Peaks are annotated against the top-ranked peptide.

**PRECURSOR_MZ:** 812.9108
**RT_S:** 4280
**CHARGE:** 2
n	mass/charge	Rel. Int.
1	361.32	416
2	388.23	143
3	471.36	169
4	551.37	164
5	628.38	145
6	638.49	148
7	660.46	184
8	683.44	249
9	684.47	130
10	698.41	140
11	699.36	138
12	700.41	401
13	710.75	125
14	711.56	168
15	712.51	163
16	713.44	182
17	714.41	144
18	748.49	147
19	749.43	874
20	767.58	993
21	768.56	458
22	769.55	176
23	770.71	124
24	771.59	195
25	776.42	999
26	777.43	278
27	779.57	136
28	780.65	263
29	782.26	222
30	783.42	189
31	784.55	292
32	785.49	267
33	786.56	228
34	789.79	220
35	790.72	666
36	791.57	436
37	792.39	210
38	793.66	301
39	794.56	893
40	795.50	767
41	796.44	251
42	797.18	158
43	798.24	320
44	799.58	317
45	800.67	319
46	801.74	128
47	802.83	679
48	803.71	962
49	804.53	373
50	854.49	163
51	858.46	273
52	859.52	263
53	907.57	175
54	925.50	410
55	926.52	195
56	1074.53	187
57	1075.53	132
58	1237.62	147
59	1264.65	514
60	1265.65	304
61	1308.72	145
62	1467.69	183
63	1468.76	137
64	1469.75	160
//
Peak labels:
* 361.32 = y2
* 388.23 = b2
* 551.37 = b3
* 638.49 = b4
* 683.44 = y5-NH3
* 684.47 = y5-NH3 isotope
* 700.41 = y5
* 749.43 = b5-H2O
* 767.58 = b5
* 768.56 = b5 isotope
* 771.59 = y6
* 803.71 = p-H2O²⁺
* 854.49 = b6
* 858.46 = y7
* 907.57 = b7-H2O
* 925.50 = b7
* 926.52 = b7 isotope
* 1074.53 = y9
* 1075.53 = y9 isotope
* 1237.62 = y10
* 1264.65 = b10
* 1265.65 = b10 isotope
* 1308.72 = y11
Proposed peptide: (+229.16)-SAYSESAPLEWR, 99%
Theoretical neutral mass: 1623.8096 Da
Precursor error: -1.6 ppm
Share of listed intensity explained: 40%
Cleavages seen: 8 of 11
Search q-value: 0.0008
Observed mass: 1623.807 Da
Cleavage: one end was not made by the enzyme

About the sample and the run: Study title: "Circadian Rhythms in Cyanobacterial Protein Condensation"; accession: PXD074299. Derived from Synechococcus elongatus PCC 7942 = FACHB-805. Sample details: strain: PCC 7942; time: dawn; extract: soluble supernatant fraction. Digestion enzyme: trypsin. The instrument was Orbitrap Fusion Lumos, and the fragmentation method was CID. Fragment masses are of low resolution, good to about 0.5 m/z.